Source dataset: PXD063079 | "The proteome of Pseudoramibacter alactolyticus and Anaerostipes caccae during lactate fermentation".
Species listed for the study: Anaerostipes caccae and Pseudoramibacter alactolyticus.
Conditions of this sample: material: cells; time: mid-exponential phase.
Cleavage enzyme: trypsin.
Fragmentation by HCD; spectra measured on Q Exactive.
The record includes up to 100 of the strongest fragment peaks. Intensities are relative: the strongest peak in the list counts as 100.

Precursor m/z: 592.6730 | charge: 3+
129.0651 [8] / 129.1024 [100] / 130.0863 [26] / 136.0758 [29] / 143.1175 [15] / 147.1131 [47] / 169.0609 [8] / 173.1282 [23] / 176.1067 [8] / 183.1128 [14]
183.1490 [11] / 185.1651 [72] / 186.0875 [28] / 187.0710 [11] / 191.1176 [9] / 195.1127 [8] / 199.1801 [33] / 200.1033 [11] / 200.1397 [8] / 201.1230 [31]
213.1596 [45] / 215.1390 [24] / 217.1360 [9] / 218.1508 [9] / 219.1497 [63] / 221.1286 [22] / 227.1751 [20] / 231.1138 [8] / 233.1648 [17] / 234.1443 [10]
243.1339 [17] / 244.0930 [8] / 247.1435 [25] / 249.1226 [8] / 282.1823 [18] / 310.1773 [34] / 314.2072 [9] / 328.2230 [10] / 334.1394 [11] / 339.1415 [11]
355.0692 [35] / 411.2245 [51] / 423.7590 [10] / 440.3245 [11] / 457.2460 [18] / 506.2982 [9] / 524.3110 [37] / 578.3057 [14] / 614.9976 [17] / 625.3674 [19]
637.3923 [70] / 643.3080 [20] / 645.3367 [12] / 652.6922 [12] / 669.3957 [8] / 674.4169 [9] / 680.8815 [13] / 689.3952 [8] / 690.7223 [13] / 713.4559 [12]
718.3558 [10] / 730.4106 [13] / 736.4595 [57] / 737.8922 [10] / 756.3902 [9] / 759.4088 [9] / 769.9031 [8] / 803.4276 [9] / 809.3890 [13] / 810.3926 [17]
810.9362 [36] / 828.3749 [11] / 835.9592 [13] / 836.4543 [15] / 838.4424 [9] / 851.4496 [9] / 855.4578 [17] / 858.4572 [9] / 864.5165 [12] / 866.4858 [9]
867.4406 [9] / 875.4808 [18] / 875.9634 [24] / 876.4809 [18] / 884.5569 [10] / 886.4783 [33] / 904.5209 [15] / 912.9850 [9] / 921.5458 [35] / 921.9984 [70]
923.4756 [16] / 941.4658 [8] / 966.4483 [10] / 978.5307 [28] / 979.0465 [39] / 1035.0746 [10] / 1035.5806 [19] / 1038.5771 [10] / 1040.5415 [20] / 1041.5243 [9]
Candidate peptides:
  VLKVNDGEGQVLLTYK: very likely
PTMs: none; Elemental formula: C80H134N20O25; Matched intensity: 37%; Cleavages seen: 11 of 15; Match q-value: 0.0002; From protein: 4-hydroxy-3-methylbut-2-enyl diphosphate reductase (ispH, B0MJ43); Position in protein: 350-365; Precursor neutral mass: 1774.997 Da; Order taken from the database: V1-L2, K3-V4, N5-D6, G7-E8
Ion assignments:
129.1024 y1-H2O
130.0863 y1-NH3
136.0758 imm Y
147.1131 y1
185.1651 a2
213.1596 b2
244.0930 int GEG
310.1773 y2
328.2230 int LLT
411.2245 y3
423.7590 y7-H2O^2
440.3245 b4
506.2982 y4-H2O
524.3110 y4
637.3923 y5
669.3957 b6
736.4595 y6
838.4424 b8-NH3
855.4578 b8
864.5165 y7
904.5209 y8-NH3
921.5458 y8
1040.5415 b10